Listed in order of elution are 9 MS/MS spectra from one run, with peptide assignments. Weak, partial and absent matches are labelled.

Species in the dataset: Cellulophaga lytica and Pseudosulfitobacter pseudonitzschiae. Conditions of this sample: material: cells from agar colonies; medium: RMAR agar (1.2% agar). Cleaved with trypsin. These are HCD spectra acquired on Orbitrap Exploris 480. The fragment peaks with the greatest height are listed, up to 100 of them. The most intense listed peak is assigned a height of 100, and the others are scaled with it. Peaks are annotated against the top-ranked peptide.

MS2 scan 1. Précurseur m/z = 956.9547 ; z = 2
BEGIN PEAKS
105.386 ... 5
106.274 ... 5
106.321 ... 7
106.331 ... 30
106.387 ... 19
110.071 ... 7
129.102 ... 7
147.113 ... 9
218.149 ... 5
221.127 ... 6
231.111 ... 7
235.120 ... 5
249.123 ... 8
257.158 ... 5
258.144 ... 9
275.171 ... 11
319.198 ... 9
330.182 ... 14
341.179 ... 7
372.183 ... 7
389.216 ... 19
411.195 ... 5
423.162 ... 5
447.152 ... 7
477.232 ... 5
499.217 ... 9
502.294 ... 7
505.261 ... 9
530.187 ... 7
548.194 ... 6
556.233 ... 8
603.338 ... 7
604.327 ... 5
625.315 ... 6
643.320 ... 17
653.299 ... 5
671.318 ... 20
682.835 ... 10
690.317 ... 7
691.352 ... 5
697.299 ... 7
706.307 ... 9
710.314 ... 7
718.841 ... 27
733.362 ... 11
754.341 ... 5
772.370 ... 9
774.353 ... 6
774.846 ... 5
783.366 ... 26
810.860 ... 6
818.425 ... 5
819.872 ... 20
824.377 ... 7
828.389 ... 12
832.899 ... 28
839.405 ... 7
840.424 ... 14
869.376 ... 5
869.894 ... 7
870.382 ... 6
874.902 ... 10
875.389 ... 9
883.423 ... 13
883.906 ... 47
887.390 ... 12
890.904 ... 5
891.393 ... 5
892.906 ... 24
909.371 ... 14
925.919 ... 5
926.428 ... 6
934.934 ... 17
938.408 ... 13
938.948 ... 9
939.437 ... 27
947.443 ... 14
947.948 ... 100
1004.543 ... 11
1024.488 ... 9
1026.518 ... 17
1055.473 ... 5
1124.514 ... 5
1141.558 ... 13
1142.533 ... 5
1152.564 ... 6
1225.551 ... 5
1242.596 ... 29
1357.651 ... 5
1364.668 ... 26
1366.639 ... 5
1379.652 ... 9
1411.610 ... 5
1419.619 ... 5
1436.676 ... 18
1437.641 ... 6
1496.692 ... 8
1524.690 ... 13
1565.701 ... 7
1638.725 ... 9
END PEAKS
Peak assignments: imm(H) 110.071 | y1-H2O 129.102 | y1 147.113 | a2 221.127 | b2-H2O 231.111 | b2 249.123 | y2-H2O 257.158 | y2-NH3 258.144 | y2 275.171 | b3-H2O 330.182 | y3-NH3 372.183 | y3 389.216 | b4 477.232 | y4 502.294 | y5 603.338 | a6 643.320 | b6-H2O 653.299 | b6 671.318 | y13++ 690.317 | b14-H2O++ 697.299 | b14++ 706.307 | y14-NH3++ 710.314 | y14++ 718.841 | b7-H2O 754.341 | b7 772.370 | y15-H2O++ 774.353 | y15-NH3++ 774.846 | y15++ 783.366 | b16-H2O++ 810.860 | y8 818.425 | b16++ 819.872 | y16-NH3++ 824.377 | y16++ 832.899 | b17-H2O++ 874.902 | b17-NH3++ 875.389 | y17++ 883.423 | b17++ 883.906 | b8 909.371 | precursor-H2O++ 947.948 | y10 1004.543 | y11-NH3 1124.514 | y11 1141.558 | y12-NH3 1225.551 | y12 1242.596 | y13 1379.652 | b14 1411.610 | y14-NH3 1419.619 | y14 1436.676 | a15 1496.692 | b15 1524.690 | y15 1565.701 | b16 1638.725
Proposed peptide: FTVEGHTDSVGSATLNQK and a sodium ion in place of a proton (+21.982 Da), position not fixed by the fragments
Match confidence: 90%

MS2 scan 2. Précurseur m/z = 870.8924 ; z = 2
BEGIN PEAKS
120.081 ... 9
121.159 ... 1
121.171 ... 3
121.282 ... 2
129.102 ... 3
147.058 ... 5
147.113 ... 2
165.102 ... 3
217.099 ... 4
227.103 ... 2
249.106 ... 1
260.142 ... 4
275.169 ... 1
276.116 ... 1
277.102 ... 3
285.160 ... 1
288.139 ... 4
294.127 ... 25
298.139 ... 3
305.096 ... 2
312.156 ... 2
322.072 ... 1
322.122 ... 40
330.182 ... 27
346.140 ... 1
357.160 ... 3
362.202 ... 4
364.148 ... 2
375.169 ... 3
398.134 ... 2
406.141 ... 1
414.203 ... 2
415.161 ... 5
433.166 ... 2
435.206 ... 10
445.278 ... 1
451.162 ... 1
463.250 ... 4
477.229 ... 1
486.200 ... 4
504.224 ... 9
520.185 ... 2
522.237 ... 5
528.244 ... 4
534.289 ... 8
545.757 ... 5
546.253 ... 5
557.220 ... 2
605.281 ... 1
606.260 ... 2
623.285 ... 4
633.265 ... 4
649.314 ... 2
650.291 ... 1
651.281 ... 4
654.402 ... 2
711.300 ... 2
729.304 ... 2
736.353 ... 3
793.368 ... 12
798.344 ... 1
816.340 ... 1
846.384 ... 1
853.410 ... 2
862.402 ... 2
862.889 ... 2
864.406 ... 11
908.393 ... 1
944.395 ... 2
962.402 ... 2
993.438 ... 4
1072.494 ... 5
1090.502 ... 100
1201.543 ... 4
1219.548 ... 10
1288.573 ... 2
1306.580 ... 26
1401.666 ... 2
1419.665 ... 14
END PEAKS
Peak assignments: imm(F) 120.081 | y1-H2O 129.102 | y1 147.113 | internal-EP 227.103 | internal-C[+71.0371]L-CO 260.142 | y2 275.169 | internal-C[+71.0371]L 288.139 | a2 294.127 | internal-PEA 298.139 | b2 322.122 | internal-C[+71.0371]LS-H2O 357.160 | y3 362.202 | internal-C[+71.0371]LS 375.169 | b3 435.206 | y4 463.250 | b4-H2O 504.224 | b4 522.237 | y5 534.289 | y11++ 545.757 | internal-PEAGSD 557.220 | a5 623.285 | b5-H2O 633.265 | y6 649.314 | b5 651.281 | y7 736.353 | y8 793.368 | y9-H2O 846.384 | y9 864.406 | y10 993.438 | y11-H2O 1072.494 | y11 1090.502 | y12-H2O 1201.543 | y12 1219.548 | y13-H2O 1288.573 | y13 1306.580 | y14-H2O 1401.666 | y14 1419.665
Proposed peptide: FC[+71.0371]LSEPEAGSDATSQK
Match confidence: 90%

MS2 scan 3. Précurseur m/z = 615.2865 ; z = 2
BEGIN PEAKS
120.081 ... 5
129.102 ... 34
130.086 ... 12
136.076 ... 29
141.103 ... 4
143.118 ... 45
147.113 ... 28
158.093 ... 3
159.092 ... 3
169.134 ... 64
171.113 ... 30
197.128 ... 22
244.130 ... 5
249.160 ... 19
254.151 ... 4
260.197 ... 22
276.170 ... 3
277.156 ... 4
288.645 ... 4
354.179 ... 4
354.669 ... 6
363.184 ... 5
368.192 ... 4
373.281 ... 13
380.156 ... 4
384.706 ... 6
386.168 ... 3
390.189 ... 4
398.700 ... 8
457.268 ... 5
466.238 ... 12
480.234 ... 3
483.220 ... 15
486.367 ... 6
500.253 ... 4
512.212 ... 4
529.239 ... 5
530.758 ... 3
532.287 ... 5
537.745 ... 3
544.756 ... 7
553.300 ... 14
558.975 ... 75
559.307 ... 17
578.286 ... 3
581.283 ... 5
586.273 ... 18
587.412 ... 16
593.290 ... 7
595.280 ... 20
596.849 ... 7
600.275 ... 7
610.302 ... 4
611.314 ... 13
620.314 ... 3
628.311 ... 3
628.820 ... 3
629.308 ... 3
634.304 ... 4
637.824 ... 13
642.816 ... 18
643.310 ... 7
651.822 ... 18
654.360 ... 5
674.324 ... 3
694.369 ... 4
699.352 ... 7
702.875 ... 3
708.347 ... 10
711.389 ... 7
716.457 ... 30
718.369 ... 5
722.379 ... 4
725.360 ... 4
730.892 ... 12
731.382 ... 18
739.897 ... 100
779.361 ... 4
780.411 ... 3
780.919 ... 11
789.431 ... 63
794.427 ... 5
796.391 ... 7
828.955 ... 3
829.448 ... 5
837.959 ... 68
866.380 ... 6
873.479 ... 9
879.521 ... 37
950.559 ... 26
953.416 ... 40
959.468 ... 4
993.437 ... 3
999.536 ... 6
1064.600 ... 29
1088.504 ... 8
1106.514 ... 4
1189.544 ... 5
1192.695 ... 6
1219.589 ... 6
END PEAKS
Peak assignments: imm(Y) 136.076 | y1-NH3 158.093 | imm(W) 159.092 | a2 249.160 | y2 276.170 | b2 277.156 | y5++ 354.669 | y3-NH3 390.189 | y4 593.290 | y6 779.361 | y7 866.380 | y8 953.416
Proposed peptide: YISSADWMTR
Match confidence: 60%
Other contenders: other - 40%

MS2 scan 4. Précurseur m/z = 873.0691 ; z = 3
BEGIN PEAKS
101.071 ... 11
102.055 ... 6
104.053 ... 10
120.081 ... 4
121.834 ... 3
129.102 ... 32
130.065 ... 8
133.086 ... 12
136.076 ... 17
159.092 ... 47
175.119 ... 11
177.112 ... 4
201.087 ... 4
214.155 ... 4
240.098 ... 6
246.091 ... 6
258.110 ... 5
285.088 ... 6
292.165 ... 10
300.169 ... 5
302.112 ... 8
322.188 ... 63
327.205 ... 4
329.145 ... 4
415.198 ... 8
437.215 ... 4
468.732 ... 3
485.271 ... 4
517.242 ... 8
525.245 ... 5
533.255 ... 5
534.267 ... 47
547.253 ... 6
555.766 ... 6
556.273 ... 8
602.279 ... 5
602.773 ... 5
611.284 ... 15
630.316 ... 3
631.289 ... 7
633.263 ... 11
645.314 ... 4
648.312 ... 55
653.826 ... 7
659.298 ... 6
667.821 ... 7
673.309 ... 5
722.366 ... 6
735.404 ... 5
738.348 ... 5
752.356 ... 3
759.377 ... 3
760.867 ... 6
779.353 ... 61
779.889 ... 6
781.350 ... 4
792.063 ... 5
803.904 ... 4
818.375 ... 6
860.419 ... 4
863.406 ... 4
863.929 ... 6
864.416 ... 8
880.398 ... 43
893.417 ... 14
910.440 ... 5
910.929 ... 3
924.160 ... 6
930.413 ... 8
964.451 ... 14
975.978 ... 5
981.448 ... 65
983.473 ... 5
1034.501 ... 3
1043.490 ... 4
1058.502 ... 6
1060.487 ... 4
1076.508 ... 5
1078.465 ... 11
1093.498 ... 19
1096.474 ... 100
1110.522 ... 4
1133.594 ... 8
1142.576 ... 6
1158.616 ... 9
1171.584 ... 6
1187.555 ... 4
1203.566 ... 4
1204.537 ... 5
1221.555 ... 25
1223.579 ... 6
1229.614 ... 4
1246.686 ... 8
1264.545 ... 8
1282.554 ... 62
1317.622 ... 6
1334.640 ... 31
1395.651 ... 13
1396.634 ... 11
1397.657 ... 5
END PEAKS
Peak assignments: imm(Q) 101.071 | imm(E) 102.055 | imm(M) 104.053 | imm(F) 120.081 | imm(Y) 136.076 | imm(W) 159.092 | y1 175.119 | internal-AE 201.087 | internal-EQ-H2O 240.098 | internal-MN 246.091 | internal-EQ 258.110 | b2 292.165 | internal-LW 300.169 | internal-WD 302.112 | y2 322.188 | internal-AEQ 329.145 | internal-LWD 415.198 | y3 437.215 | y4-NH3 517.242 | y4 534.267 | b10++ 547.253 | b11-H2O++ 602.279 | b11-NH3++ 602.773 | b11++ 611.284 | y5-NH3 631.289 | y10-NH3++ 633.263 | y5 648.312 | b12++ 667.821 | b13-NH3++ 752.356 | b13++ 760.867 | y6 779.353 | b14++ 818.375 | y7 880.398 | b8 893.417 | b9 964.451 | y8 981.448 | y9-H2O 1078.465 | b10 1093.498 | y9 1096.474 | b11-NH3 1204.537 | b11 1221.555 | y10-H2O 1264.545 | y10 1282.554 | b12-NH3 1317.622 | b12 1334.640 | y11 1395.651
Proposed peptide: YKGLGEMNAEQLWDTTMNPDFR picked at isotope +1
Match confidence: 98%
Elemental formula: C114H170N30O37S2 | Matched intensity: 74% | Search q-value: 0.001 | Residues the ladder does not order: Y1-K2, G3-N8

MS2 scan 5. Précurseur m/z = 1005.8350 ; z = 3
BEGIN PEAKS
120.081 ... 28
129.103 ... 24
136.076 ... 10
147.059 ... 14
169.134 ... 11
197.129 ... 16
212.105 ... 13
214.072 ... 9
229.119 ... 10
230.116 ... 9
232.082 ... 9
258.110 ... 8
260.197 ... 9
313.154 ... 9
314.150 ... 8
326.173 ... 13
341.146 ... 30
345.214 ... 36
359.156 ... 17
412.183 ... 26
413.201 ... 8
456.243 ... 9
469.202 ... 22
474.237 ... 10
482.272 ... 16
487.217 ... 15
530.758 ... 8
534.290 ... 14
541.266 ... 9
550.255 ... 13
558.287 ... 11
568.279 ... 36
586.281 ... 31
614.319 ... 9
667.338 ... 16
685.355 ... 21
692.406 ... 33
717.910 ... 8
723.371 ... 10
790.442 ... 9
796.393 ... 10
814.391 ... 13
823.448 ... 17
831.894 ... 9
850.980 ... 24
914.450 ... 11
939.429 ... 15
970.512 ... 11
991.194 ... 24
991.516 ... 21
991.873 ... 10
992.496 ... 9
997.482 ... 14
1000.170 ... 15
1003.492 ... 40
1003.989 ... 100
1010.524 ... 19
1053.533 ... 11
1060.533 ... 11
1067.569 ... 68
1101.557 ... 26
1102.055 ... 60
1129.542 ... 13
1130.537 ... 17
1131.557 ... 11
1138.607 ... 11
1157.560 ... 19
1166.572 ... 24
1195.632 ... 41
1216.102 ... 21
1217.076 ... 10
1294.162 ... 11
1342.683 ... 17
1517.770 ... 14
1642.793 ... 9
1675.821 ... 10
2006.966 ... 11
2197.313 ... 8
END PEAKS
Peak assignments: imm(F) 120.081 | y1-H2O 129.103 | internal-PV-CO 169.134 | internal-PV 197.129 | b3-H2O 212.105 | internal-VE 229.119 | b3 230.116 | internal-EAG 258.110 | internal-VEP 326.173 | b4-H2O 341.146 | y3 345.214 | b4 359.156 | b5-H2O 412.183 | b6-H2O 469.202 | y4 482.272 | b6 487.217 | y9++ 534.290 | a7 558.287 | b7-H2O 568.279 | b7 586.281 | b8-H2O 667.338 | b8 685.355 | y6 692.406 | b9-H2O 796.393 | b9 814.391 | y7 823.448 | y8 970.512 | b11-H2O 992.496 | precursor-NH3+++ 1000.170 | y18++ 1003.492 | b11 1010.524 | y9 1067.569 | y20++ 1101.557 | y20++ isotope 1102.055 | y10 1138.607 | y21-NH3++ 1157.560 | y11 1195.632 | y12 1342.683
Proposed peptide: AGTEAGVVEPVPSFSAC[+71.0371]FGAPFMPLHPTK
Match confidence: 90%

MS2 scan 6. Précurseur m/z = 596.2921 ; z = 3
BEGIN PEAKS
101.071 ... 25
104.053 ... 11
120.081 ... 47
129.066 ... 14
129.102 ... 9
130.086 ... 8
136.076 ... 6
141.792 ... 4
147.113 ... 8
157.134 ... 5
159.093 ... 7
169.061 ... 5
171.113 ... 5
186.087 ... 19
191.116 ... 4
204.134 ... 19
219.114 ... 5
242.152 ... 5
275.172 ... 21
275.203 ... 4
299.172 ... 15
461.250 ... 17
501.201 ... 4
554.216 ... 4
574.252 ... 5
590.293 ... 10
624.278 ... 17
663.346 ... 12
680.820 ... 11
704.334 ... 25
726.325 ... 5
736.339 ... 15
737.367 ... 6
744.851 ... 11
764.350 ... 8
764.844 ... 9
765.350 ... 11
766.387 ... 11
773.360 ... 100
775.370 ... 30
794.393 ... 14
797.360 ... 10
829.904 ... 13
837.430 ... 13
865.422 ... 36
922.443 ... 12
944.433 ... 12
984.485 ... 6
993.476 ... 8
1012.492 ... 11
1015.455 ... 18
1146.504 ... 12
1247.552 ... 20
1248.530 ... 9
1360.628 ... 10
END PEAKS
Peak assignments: -
Proposed peptide: not identified

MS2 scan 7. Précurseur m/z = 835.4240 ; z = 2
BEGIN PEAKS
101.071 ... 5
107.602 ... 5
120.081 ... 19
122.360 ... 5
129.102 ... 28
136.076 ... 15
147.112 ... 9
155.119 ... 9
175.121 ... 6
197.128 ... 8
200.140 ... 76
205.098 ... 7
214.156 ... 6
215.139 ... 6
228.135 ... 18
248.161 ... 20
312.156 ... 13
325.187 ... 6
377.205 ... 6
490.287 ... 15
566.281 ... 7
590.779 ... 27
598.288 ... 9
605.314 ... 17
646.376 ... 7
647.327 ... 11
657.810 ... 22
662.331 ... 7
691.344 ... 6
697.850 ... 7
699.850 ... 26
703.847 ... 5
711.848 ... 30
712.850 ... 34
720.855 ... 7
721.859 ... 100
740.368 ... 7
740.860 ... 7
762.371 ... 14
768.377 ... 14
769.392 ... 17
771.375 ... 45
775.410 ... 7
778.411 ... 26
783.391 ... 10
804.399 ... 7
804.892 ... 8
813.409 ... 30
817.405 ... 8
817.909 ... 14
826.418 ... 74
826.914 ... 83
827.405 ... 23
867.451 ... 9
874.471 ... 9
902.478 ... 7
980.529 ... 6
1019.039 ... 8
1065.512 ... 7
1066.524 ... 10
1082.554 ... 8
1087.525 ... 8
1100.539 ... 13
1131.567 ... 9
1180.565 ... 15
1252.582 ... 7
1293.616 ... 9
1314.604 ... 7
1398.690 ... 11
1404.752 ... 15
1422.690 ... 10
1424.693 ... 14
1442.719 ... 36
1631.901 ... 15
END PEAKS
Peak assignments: -
Proposed peptide: unknown

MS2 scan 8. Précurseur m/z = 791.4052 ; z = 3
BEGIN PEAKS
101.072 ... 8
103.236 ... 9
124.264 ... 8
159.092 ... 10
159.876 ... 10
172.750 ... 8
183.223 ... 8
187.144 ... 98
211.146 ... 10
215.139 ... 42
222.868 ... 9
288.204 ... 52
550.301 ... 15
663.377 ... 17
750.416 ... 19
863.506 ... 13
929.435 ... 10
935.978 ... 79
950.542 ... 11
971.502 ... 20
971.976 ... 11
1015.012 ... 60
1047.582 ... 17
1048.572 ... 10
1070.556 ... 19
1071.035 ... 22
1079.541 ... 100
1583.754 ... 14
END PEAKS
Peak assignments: a2 187.144 | internal-PL 211.146 | b2 215.139 | y2 288.204 | y4 550.301 | y5 663.377 | y6 750.416 | y7 863.506 | y16++ 935.978 | y8 950.542 | y17++ 971.502 | y18++ 1015.012 | y9 1047.582 | y19-NH3++ 1071.035 | y19++ 1079.541
Proposed peptide: TLESAPLFIDDTPSLSIFDLR and a sodium ion in place of a proton (+21.982 Da), position not fixed by the fragments
Match confidence: 90%

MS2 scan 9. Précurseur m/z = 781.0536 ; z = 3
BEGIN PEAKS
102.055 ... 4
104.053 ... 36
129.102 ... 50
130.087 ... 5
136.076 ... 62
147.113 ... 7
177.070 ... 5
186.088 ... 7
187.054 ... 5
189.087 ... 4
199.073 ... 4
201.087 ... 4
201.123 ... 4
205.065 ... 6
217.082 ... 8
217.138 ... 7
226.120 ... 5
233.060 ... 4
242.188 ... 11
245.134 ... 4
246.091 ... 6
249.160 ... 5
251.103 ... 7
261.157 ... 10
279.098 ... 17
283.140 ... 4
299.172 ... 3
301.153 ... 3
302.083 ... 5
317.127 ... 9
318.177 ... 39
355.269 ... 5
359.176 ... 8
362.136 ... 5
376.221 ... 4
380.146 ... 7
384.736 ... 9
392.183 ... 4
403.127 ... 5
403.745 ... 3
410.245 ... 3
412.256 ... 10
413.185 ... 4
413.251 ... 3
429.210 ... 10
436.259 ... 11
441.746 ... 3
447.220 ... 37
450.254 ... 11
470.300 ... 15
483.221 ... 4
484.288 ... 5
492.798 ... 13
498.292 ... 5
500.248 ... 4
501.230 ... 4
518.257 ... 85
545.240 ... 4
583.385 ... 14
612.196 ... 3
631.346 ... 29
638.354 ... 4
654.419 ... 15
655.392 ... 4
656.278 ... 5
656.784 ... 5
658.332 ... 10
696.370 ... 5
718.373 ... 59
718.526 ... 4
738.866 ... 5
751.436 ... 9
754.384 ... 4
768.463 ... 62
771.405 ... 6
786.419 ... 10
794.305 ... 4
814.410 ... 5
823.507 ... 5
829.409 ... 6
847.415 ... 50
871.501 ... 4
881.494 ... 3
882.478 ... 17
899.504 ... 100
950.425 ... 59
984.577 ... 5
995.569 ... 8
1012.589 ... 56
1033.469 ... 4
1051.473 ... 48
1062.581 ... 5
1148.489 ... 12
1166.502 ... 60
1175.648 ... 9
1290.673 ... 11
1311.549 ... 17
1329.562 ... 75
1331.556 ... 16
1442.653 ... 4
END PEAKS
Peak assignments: imm(E) 102.055 | imm(M) 104.053 | y1-H2O 129.102 | y1-NH3 130.087 | imm(Y) 136.076 | y1 147.113 | internal-TC-CO 177.070 | internal-AN 186.088 | internal-TC-H2O 187.054 | internal-DT-CO 189.087 | internal-DT-H2O 199.073 | internal-AE 201.087 | internal-SI 201.123 | internal-TC 205.065 | internal-DT 217.082 | internal-MI-CO 217.138 | internal-CE 233.060 | b2 242.188 | internal-MI 245.134 | internal-NM 246.091 | internal-YD-CO 251.103 | y2 261.157 | internal-YD 279.098 | internal-IAN 299.172 | y3-NH3 301.153 | internal-ANM 317.127 | y3 318.177 | b3 355.269 | internal-NMI 359.176 | internal-YDT-H2O 362.136 | b7-NH3++ 376.221 | internal-YDT 380.146 | b7++ 384.736 | internal-IYD 392.183 | y4-H2O 429.210 | b8-NH3++ 441.746 | y4 447.220 | b8++ 450.254 | b4 470.300 | b9-NH3++ 498.292 | y5-H2O 500.248 | y5-NH3 501.230 | y5 518.257 | b5 583.385 | y6 631.346 | b6 654.419 | y12-H2O++ 656.278 | y12-H2O++ isotope 656.784 | b12++ 696.370 | y7 718.373 | b13-H2O++ 738.866 | b7-NH3 751.436 | b7 768.463 | y8-H2O 829.409 | y8 847.415 | b8-H2O 881.494 | b8-NH3 882.478 | b8 899.504 | y9 950.425 | b9-NH3 995.569 | b9 1012.589 | y10-H2O 1033.469 | y10 1051.473 | y11-H2O 1148.489 | y11 1166.502 | b10 1175.648 | b11 1290.673 | y12-H2O 1311.549 | y12 1329.562 | y13 1442.653
Proposed peptide: LKLDIANMIYDTCESIAEGNK
Match confidence: 90%